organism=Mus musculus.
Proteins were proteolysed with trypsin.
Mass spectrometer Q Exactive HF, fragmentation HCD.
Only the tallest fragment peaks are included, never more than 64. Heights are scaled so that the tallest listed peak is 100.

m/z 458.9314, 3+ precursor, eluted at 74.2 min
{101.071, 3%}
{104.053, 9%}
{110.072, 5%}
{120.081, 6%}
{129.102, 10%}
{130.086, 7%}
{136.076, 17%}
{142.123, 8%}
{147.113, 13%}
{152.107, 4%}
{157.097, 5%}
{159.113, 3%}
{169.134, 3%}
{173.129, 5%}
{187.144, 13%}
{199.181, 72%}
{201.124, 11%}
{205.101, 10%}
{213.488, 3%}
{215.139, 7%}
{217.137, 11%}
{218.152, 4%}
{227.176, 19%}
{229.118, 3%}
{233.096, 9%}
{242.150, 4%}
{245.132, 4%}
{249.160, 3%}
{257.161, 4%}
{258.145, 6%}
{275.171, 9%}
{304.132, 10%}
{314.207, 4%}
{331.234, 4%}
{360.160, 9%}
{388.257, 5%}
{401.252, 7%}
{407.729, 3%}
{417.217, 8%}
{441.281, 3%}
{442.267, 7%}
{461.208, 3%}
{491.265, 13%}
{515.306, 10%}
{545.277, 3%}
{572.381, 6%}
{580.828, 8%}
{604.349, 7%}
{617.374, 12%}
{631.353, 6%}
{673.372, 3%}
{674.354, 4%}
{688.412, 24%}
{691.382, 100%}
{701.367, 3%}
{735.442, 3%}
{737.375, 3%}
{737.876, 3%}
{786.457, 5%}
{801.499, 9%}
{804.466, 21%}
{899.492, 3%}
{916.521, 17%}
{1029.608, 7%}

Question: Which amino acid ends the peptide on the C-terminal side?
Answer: K = lysine.

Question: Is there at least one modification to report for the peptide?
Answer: Nope.

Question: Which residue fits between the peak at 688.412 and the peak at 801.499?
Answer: The residue matching the gap of 113.087 is leucine or isoleucine (L/I), residue mass 113.084.

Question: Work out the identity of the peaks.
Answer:
* 147.11 = y1 +K
* 617.37 = y5
* 688.41 = y6 +A
* 801.50 = y7 +I
* 401.25 = y7^2
* 916.52 = y8 +D
* 1029.61 = y9 +L
* 515.31 = y9^2
* 580.83 = y10^2 +M
* 631.35 = y11^2 +T
* 215.14 = b2 +LT
* 129.10 = y1-18
* 130.09 = y1-17
* 257.16 = y4-17^2
* 899.49 = y8-17
* 187.14 = a2
* 360.16 = MLD internal
* 461.21 = TMLD internal
* 104.05 = imm M

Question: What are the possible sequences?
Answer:
- LTMLDIASNRIK - almost certain, 99%

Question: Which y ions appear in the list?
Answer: y1, y5, y6, y7, y8, y9, y10 and y11.